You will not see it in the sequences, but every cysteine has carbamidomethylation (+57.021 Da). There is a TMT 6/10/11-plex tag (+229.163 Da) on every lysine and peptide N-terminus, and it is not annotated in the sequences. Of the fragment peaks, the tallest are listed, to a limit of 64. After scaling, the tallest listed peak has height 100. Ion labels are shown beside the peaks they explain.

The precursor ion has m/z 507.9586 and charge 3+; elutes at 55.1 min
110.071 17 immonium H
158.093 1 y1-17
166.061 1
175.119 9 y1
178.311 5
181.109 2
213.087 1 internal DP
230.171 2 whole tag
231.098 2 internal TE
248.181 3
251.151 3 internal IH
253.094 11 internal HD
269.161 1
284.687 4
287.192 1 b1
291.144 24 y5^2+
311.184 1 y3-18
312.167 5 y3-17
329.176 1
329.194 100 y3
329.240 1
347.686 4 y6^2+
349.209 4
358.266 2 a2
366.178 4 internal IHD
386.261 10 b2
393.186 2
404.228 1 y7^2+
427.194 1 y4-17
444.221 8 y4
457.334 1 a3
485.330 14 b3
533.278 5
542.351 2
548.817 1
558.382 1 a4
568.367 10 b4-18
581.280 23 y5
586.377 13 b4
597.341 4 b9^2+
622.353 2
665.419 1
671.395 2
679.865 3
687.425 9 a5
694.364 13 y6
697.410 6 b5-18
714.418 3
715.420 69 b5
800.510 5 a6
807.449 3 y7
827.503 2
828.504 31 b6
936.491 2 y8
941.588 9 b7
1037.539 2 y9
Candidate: GVVTEIIHDPGR
Probability correct: 99%
Modifications: only the fixed ones | Formula: C64[13C]4H113N18[15N]O20 | Precursor mass error: +1.7 ppm | Cleavages seen: 10 of 11 | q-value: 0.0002 | Precursor neutral mass: 1520.854 Da | Stretches of unproven order: P10-G11

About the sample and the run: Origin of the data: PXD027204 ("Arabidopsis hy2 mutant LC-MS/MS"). The origin of the sample is Arabidopsis thaliana. Recorded for this sample: strain: Col-4; material: seedlings; genotype: wild type; medium: half-strength Murashige and Skoog, 1% sucrose, agar; fraction: 5. Enzyme used for proteolysis: trypsin. Measured on Orbitrap Fusion Lumos (HCD).